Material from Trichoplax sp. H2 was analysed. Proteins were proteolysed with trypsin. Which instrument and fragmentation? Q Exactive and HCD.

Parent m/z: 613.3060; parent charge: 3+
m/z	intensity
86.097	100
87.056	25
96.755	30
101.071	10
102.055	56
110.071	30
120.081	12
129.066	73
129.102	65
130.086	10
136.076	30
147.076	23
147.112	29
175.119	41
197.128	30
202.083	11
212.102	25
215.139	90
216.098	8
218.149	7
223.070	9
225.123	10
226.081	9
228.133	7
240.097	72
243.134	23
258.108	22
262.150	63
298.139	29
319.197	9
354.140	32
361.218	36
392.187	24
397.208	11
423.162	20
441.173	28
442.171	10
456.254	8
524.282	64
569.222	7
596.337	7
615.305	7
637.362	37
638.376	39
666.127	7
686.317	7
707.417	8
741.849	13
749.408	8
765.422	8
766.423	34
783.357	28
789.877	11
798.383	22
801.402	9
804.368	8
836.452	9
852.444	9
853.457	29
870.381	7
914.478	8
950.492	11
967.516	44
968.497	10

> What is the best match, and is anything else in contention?
ELLNRVENSPDDHTAK
Estimated probability: 0.99

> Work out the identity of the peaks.
ion	m/z
immonium L/I	86.097
a(2)	215.139
y(1)-H2O	129.102
a(1)	102.055
internal-DHT	354.140
immonium H	110.071
y(1)	147.112
y(7)	783.357
immonium N	87.056
y(7)++	392.187
b(2)	243.134
y(14)++	798.383
y(13)++	741.849
b(8)-H2O	950.492
y(14)-NH3++	789.877
y(1)-NH3	130.086
b(2)-H2O	225.123
y(3)	319.197
b(7)-H2O	836.452
b(6)-H2O	707.417
y(4)	456.254
y(6)	686.317
y(2)	218.149
y(8)	870.381
Apparently also in the isolation window: EQNSQIYVSR [z=2] - y(1) 175.119, b(2) 258.108, y(2) 262.150, y(3) 361.218, y(4) 524.282, y(5) 637.362, y(6) 765.422